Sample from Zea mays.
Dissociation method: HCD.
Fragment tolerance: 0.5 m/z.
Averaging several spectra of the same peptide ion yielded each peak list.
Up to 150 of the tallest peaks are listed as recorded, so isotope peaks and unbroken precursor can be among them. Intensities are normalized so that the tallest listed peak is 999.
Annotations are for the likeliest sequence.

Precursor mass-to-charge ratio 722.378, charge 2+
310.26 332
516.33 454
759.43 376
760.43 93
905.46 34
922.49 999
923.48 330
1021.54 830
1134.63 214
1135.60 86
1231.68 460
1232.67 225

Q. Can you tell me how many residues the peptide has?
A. Number of residues: 12.

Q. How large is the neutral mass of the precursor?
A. 1442.741 Da, obtained as 2 × (m/z − 1.00728).

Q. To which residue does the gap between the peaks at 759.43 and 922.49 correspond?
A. The residue mass of tyrosine (Y) is 163.06, which matches the gap of 163.06.

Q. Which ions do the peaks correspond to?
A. 516.33 (y4), 759.43 (y6), 922.49 (y7), 1021.54 (y8), 1134.63 (y9), 1231.68 (y10), 310.26 (b3), 905.46 (y7-NH3), 760.43 (y6 isotope), 923.48 (y7 isotope), 1135.60 (y9 isotope), 1232.67 (y10 isotope)

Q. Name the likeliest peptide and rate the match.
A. VIPLVYNEPEDR
Confidence: high